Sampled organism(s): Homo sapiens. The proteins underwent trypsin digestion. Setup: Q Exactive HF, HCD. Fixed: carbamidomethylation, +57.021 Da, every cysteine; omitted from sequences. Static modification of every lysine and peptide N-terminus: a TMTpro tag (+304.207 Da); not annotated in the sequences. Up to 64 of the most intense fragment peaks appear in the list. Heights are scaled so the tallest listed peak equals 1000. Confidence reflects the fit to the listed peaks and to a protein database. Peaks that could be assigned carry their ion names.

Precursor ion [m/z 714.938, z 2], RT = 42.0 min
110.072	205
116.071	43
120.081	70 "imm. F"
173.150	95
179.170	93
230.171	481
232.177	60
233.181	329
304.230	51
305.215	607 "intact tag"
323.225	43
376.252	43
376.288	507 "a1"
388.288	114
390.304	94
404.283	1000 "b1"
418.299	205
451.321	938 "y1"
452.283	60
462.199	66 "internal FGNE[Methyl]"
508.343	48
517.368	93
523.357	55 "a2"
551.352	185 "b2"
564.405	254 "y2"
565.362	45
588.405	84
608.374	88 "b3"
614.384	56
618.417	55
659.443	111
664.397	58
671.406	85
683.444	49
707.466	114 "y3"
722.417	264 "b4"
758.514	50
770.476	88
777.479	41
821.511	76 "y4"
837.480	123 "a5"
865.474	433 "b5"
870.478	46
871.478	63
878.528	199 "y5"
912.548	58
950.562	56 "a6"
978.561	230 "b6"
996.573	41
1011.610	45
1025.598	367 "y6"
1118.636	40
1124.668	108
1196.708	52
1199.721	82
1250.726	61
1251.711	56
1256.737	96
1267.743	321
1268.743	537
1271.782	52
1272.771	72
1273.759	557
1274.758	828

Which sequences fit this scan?
VFGNE[Methyl]IK
Confidence: 90%

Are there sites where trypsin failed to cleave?
None were missed.

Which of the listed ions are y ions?
y1, y2, y3, y4, y5 and y6.

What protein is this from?
Nucleolin (NCL, P19338), residues 371 to 377.

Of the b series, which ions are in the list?
b1, b2, b3, b4, b5 and b6.